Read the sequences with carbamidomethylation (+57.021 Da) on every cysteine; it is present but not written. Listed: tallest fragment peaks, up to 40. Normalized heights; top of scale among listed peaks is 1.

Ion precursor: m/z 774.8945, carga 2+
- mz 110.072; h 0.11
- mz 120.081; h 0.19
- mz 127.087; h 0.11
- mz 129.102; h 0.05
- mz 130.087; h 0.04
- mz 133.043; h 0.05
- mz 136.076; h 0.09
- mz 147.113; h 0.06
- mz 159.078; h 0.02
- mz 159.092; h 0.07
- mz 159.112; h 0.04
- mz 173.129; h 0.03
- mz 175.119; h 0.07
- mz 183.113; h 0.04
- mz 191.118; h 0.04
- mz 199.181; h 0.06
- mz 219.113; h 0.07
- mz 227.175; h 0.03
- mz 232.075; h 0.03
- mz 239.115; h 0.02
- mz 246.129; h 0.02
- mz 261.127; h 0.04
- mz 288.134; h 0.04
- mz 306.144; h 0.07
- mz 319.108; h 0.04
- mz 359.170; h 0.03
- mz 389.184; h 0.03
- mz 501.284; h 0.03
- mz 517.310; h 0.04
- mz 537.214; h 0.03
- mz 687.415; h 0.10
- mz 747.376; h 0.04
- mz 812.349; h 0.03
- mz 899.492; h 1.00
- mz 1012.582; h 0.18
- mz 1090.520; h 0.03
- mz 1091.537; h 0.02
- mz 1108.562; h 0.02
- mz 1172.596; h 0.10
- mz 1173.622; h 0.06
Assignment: FASACLPDAVAGLTR
Posterior probability: 99%
PTMs: only the fixed ones; Explained intensity: 66%; Backbone bonds with an ion: 8 of 14; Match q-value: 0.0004; Measured neutral mass: 1547.774 Da; Order taken from the database: F1-A2, P7-D8, A9-V10, A11-T14
Annotated peaks:
  120.081 imm. F
  133.043 imm. C(cam)
  159.078 int AS
  175.119 y1
  191.118 a2
  219.113 b2
  232.075 int AC
  288.134 b3-H2O
  306.144 b3
  319.108 int SAC
  359.170 b4-H2O
  517.310 y5
  537.214 b5
  687.415 y7
  899.492 y9
  1012.582 y10
  1172.596 y11

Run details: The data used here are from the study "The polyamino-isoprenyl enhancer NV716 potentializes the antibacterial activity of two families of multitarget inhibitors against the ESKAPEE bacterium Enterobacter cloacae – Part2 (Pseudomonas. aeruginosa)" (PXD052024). The sample comes from Pseudomonas aeruginosa BWHPSA046. Recorded for this sample: strain: PAO1; material: total cell lysate; extract: streptavidin enrichment of desthiobiotin-clicked proteins. Digestion: trypsin. Acquisition was done on Q Exactive Plus. Where isotope peaks gave a fragment's charge, it was converted to its singly charged m/z.